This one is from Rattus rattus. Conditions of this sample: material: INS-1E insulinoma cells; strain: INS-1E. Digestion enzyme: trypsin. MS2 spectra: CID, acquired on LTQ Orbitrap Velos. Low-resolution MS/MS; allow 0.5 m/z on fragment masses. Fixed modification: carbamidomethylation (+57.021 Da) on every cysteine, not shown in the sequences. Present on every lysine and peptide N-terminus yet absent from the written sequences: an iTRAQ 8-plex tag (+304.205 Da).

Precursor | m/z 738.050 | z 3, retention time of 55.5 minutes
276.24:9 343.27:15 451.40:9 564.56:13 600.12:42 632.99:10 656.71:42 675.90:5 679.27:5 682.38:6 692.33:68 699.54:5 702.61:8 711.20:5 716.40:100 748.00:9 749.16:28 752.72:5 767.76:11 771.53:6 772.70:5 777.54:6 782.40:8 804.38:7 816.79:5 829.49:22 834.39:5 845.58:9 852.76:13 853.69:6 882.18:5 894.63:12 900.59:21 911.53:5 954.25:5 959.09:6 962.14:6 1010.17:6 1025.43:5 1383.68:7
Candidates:
* LSYCGGGEALAIPFEPAR [90%]
Modifications: only the fixed ones; Calculated mass: 2211.1301 Da; Matched intensity: 63%; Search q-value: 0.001; Protein: UPF0598 protein C8orf82 homolog (Q642A4); Position in protein: 129-146; Order taken from the database: L1-A9, P13-E15, P16-R18
Peak labels: 716.40 y6; 692.33 b11²⁺; 600.12 b9²⁺; 656.71 b10²⁺; 749.16 b12²⁺; 829.49 y7; 900.59 y8; 343.27 y3; 845.58 y16-H2O²⁺; 1383.68 b11